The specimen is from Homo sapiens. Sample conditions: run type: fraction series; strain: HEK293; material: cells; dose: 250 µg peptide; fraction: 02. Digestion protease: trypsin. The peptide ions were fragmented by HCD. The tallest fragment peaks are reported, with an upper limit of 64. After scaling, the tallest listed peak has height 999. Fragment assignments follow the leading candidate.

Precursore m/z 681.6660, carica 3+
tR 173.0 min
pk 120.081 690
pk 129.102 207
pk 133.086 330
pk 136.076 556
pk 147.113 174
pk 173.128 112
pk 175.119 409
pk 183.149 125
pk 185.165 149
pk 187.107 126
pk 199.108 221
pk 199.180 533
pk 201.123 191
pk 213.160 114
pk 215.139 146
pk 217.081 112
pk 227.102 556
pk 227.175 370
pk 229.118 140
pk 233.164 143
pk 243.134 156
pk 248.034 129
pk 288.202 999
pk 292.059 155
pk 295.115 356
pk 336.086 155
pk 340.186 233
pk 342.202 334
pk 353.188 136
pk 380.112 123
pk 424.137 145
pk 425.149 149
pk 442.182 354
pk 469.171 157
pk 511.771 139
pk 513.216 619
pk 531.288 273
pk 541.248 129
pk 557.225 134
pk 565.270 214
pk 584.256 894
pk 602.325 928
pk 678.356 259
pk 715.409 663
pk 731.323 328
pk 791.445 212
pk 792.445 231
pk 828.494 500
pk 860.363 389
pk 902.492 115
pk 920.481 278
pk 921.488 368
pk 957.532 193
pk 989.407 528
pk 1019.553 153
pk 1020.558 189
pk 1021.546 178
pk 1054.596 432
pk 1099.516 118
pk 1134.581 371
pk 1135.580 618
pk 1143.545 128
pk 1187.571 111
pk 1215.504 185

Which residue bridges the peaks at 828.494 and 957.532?
Observed difference: 129.038. Matching residue: glutamate (E). Residue mass: 129.043.

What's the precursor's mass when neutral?
That works out to 2041.976 Da: (m/z − 1.00728) × 3.

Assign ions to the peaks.
175.119 (y1 +R), 288.202 (y2 +I), 531.288 (y4 +QD), 602.325 (y5 +A), 715.409 (y6 +L), 828.494 (y7 +L), 957.532 (y8 +E), 1054.596 (y9 +P), 295.115 (b3 +(carb)-GGH), 442.182 (b4 +F), 513.216 (b5 +A), 584.256 (b6 +A), 731.323 (b7 +F), 860.363 (b8 +E), 989.407 (b9 +E), 1215.504 (b11 +PE), 199.108 (int EP-CO), 199.180 (int LL-CO), 201.123 (int DI-CO), 215.139 (int EL-CO), 227.102 (int EP), 227.175 (int LL), 229.118 (int DI), 243.134 (int EL), 340.186 (int PEL), 120.081 (Imm-F)

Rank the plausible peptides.
* (carb)-GGHFAAFEEPELLAQDIR (firm)

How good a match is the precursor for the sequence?
The m/z calculates to 681.6692, so the error is -4.7 ppm.